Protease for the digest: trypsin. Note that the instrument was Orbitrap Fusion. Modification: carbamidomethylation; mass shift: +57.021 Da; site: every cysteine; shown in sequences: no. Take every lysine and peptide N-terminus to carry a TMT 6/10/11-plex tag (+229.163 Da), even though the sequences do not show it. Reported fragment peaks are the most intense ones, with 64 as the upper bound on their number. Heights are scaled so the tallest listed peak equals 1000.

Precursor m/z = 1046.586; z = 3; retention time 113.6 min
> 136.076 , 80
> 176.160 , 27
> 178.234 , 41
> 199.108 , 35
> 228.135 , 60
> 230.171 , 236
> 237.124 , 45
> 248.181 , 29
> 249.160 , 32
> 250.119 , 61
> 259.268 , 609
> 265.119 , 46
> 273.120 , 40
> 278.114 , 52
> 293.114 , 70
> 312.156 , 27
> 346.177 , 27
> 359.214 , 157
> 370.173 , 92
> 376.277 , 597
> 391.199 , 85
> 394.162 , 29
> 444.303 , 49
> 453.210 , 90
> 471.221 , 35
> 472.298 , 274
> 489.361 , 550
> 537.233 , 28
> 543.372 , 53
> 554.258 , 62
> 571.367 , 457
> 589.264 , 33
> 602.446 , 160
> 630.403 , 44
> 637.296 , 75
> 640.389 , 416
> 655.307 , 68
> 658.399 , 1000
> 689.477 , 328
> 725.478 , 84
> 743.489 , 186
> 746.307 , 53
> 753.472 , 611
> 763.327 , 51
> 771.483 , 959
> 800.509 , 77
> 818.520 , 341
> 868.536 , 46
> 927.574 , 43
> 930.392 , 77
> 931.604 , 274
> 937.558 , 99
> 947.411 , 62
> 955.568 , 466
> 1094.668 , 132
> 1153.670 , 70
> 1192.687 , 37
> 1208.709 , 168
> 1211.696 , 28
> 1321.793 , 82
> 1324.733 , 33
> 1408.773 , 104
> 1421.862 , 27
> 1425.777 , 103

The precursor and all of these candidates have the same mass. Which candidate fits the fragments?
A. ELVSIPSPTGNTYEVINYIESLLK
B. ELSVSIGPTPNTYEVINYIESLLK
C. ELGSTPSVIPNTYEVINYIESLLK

Final answer: A, ELVSIPSPTGNTYEVINYIESLLK. Matched b and y fragment ions: 19 for A, 14 for B and 13 for C.

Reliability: very high
Peak identities: 376.277 is y1; 489.361 is y2; 602.446 is y3; 689.477 is y4; 818.520 is y5; 931.604 is y6; 1094.668 is y7; 1208.709 is y8; 1321.793 is y9; 359.214 is b1; 472.298 is b2; 571.367 is b3; 658.399 is b4; 771.483 is b5; 868.536 is b6; 955.568 is b7; 1153.670 is b9; 1324.733 is b11; 1425.777 is b12; 800.509 is y5-H2O; 640.389 is b4-H2O; 753.472 is b5-H2O; 937.558 is b7-H2O; 1192.687 is b10-H2O; 444.303 is a2; 543.372 is a3; 630.403 is a4; 743.489 is a5; 927.574 is a7; 199.108 is int PT; 228.135 is int IN; 237.124 is int TY-CO; 250.119 is int NY-CO; 265.119 is int TY; 273.120 is int TGN; 278.114 is int NY; 293.114 is int YE; 370.173 is int PTGN; 391.199 is int INY; 394.162 is int TYE; 471.221 is int PTGNT; 554.258 is int PSPTGN; 136.076 is Imm-Y; 230.171 is cleaved tag